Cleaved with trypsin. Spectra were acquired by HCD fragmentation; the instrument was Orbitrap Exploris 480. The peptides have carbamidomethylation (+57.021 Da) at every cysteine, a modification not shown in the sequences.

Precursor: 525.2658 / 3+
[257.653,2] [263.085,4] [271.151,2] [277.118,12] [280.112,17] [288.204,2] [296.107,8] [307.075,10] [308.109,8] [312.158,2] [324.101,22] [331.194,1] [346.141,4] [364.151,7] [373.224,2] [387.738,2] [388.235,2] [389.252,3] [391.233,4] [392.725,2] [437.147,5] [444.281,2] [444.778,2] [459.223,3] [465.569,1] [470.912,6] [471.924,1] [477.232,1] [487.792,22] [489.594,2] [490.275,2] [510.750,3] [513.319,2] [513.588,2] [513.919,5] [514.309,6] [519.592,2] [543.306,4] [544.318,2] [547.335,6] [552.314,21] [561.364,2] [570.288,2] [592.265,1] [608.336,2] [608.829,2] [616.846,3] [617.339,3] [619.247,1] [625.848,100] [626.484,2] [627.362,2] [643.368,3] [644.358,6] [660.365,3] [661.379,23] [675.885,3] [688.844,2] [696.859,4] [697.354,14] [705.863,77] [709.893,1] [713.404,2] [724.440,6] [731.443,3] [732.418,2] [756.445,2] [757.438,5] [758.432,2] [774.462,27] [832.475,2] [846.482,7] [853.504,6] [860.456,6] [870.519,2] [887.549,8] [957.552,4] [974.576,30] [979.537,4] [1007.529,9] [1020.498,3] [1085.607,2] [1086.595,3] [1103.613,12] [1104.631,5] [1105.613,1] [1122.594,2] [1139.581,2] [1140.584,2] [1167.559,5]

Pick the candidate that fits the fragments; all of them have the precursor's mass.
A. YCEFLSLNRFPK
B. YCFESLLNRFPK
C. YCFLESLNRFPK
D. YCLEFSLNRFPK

The answer is B. Matched ions (b and y): 11 for A, 15 for B, 11 for C and 9 for D.

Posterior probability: 99%
Assignments:
mz,ion
271.151,internal-NR
277.118,internal-FE
296.107,a2
324.101,b2
331.194,y5(2+)
346.141,internal-FES-H2O
364.151,internal-FES
373.224,y3-H2O
387.738,y6(2+)
391.233,y3
437.147,internal-CFE
444.281,y7(2+)
470.912,y11(3+)
477.232,internal-FESL
487.792,y8(2+)
519.592,prec-NH3(3+)
543.306,y9-H2O(2+)
547.335,y4
552.314,y9(2+)
616.846,y10-H2O(2+)
617.339,y10-NH3(2+)
625.848,y10(2+)
644.358,y5-NH3
661.379,y5
696.859,y11-H2O(2+)
697.354,y11-NH3(2+)
705.863,y11(2+)
757.438,y6-NH3
774.462,y6
870.519,y7-NH3
887.549,y7
957.552,y8-NH3
974.576,y8
1085.607,y9-H2O
1086.595,y9-NH3
1103.613,y9